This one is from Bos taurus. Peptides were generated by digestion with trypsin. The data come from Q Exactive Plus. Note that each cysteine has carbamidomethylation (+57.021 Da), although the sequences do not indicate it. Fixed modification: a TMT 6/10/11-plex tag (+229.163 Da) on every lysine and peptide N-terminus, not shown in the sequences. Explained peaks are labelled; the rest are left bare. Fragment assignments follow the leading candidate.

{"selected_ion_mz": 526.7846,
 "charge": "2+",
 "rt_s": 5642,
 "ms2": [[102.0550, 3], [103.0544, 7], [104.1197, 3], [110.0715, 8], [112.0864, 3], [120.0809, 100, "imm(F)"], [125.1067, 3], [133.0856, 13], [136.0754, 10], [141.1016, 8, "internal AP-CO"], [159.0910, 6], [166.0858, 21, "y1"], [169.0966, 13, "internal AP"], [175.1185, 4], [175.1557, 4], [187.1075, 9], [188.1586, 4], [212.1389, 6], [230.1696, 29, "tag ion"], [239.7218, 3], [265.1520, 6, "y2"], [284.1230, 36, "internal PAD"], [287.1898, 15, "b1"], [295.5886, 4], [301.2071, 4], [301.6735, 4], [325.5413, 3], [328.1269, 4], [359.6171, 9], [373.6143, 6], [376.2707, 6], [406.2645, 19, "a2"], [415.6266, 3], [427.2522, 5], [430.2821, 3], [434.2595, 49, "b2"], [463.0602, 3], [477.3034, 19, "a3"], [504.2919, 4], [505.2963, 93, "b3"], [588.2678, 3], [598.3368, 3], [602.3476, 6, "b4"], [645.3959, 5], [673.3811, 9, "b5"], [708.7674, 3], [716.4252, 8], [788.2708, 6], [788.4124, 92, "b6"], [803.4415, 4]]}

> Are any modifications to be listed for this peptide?
Nope.

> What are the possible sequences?
GFAPADVF
Posterior probability: 99%

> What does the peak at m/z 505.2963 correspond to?
The signal at m/z 505.2963 corresponds to b3, namely the first 3 residues (GFA), charge 1+.

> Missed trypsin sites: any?
Zero missed sites.